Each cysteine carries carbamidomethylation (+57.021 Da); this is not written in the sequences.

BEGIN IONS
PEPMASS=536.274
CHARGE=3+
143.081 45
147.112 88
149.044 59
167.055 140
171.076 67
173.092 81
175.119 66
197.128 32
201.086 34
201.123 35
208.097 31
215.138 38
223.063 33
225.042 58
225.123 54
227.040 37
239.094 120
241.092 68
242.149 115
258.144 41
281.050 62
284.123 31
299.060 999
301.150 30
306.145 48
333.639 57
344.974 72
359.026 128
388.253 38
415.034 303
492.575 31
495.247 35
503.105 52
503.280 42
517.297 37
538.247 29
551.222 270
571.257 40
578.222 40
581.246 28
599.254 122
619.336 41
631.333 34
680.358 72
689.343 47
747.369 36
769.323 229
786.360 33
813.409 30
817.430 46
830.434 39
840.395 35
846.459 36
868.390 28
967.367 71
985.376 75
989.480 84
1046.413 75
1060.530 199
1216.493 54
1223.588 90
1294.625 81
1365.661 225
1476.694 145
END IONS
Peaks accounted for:
147.112,y1
388.253,y3
503.280,y4
689.343,y6
817.430,y7
989.480,y9
1060.530,y10
1223.588,y11
1294.625,y12
1365.661,y13
747.369,y14++
242.149,b2
495.247,b10++
258.144,y2-NH3
1476.694,y14-NH3
225.123,b2-NH3
301.150,internal GDK
306.145,internal AAY
Assignment: LQAAYAGDKADDIQK
Confidence: 99%
Modified residues: none
Formula: C69H111N19O25
Monoisotopic mass: 1605.7999 Da
Intensity explained: 26%
Backbone bonds with an ion: 12 of 14
Taxon: Homo sapiens
Stretches of unproven order: G7-D8, I13-Q14

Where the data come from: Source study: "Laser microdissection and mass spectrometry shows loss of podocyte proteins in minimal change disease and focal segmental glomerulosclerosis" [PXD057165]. organism=Homo sapiens. The sample: material: kidney glomeruli (laser-microdissected, FFPE biopsy); clinical group: membranous nephropathy. The protease here was trypsin. Source instrument: Q Exactive.